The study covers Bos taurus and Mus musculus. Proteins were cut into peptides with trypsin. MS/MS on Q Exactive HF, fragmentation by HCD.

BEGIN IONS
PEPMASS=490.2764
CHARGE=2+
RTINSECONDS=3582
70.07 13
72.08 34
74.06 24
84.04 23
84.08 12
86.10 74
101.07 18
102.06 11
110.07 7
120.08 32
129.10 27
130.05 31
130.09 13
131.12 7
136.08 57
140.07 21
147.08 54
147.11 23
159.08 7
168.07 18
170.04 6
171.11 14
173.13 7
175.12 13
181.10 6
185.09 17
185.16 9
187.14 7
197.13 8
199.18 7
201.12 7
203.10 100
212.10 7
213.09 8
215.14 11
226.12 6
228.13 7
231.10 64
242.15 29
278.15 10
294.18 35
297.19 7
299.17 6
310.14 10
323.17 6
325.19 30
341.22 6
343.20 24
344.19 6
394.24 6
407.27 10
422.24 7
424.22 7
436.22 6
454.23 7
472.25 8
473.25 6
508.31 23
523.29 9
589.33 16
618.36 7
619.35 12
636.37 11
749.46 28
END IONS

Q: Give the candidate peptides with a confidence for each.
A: TEIQTIFK (99%)

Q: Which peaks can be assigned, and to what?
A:
203.10  a2
86.10  Imm-L/I
231.10  b2
294.18  y2
120.08  Imm-F
325.19  internal-IQT-H2O
242.15  internal-IQ
749.46  y6
129.10  y1-H2O
343.20  internal-IQT
74.06  a1
147.11  y1
508.31  y4
84.04  Imm-E-H2O
101.07  Imm-Q
130.09  y1-NH3
84.08  Imm-K-NH3
619.35  y5-NH3
215.14  internal-TI
102.06  Imm-E
636.37  y5
407.27  y3
197.13  internal-TI-H2O
213.09  b2-H2O
187.14  internal-TI-CO
618.36  y5-H2O
454.23  b4-H2O

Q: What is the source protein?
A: ADP-ribosylation factor GTPase-activating protein 2 (Arfgap2, Q99K28, Mus musculus), residues 8 to 15.

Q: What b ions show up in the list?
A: b2.

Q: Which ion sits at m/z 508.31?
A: The ion at m/z 508.31 is y4, corresponding to the last 4 residues (TIFK), charge 1+.

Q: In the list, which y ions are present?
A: y1, y2, y3, y4, y5 and y6.